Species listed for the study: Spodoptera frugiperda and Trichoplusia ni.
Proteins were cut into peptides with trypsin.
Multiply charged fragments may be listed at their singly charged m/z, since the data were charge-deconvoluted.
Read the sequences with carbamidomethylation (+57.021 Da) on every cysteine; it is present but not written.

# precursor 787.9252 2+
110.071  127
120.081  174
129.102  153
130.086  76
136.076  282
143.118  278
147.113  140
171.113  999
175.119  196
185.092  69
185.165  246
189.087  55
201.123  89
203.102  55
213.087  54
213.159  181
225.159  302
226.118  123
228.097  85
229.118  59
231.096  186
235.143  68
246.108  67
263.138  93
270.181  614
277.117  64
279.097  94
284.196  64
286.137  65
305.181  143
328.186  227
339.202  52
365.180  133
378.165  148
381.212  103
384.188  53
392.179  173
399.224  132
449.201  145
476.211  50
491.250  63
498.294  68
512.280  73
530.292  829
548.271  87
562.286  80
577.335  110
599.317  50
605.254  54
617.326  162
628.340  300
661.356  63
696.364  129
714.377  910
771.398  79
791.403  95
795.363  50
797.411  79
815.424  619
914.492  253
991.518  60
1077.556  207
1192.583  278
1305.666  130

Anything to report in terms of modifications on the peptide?
No, there is none to report.

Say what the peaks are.
- y1, 147.113
- y3, 305.181
- y5, 530.292
- y6, 617.326
- y7, 714.377
- y8, 815.424
- y9, 914.492
- y10, 1077.556
- y11, 1192.583
- y12, 1305.666
- b2, 171.113
- b3, 270.181
- b5, 498.294
- b6, 661.356
- y1-H2O, 129.102
- y1-NH3, 130.086
- y5-H2O, 512.280
- y6-H2O, 599.317
- y7-H2O, 696.364
- y8-H2O, 797.411
- a2, 143.118
- int PS, 185.092
- int VL-CO, 185.165
- int VT, 201.123
- int VL, 213.159
- int PQ, 226.118
- int LD, 229.118
- int YV-CO, 235.143
- int YV, 263.138
- int DY, 279.097
- int AVL, 284.196
- int TPS, 286.137
- int VLD, 328.186
- int DYV, 378.165
- int PQGT, 384.188
- int LDY, 392.179
- int AVLD, 399.224
- int VLDY, 491.250
- imm. Y, 136.076

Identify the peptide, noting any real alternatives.
VAVLDYVTPSPQGTK
Chance of being right: 0.99

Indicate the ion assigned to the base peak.
The identity of the m/z 171.113 peak is b2: the first 2 residues (VA), charge 1+.

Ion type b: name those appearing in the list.
b2, b3, b5 and b6.

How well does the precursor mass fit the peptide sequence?
We calculate m/z 787.9249, so the error is +0.4 ppm.

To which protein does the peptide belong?
thioredoxin-disulfide reductase (NADPH) (SFRICE_000994, A0A2H1VTD3, Spodoptera frugiperda), residues 91 to 105 (other genes whose proteins hold it: 2).